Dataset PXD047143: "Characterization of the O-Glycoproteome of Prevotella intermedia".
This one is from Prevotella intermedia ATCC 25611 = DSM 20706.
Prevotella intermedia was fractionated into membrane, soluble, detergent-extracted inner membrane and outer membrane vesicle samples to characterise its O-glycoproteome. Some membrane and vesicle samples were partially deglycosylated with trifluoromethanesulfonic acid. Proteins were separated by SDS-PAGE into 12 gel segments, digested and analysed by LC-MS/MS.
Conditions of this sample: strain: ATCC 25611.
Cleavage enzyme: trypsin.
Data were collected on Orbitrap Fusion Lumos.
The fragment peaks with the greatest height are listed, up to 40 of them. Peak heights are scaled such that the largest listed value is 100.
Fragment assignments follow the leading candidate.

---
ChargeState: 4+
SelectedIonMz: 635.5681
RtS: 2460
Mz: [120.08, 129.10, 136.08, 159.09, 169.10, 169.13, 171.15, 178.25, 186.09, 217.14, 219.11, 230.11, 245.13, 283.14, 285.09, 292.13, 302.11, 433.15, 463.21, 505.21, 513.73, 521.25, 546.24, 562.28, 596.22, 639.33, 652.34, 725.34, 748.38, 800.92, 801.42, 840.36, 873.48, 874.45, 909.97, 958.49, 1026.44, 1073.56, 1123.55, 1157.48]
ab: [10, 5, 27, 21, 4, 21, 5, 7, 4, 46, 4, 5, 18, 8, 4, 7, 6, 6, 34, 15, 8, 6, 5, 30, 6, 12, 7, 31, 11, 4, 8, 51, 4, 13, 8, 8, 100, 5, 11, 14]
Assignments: 652.34: y6+ | 1123.55: y10+ | 562.28: y10++ | 800.92: y14++ | 874.45: y15++ | 909.97: y16++ | 958.49: y17++ | 639.33: y17+++ | 292.13: b3+ | 129.10: y1-H2O+ | 748.38: b14-H2O++ | 120.08: imm F | 136.08: imm Y
Candidates, best first: {"GAYFANPAFVQIHPTC(+57.02)IPVHGDK": 0.90}
Modifications: carbamidomethylation on C16
Chemical formula: C117H171N31O31S
Calculated mass: 2538.2478 Da
Mass error: -1.8 ppm
Bonds covered: 7 of 22
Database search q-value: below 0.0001
From protein: succinate dehydrogenase (sdhA, A0A0S3UKA6)
Protein positions: 256-278
Species: Prevotella intermedia
Order not fixed by the main ion series: G1-Y3, F4-N6, V10-H13, P14-I17, P18-K23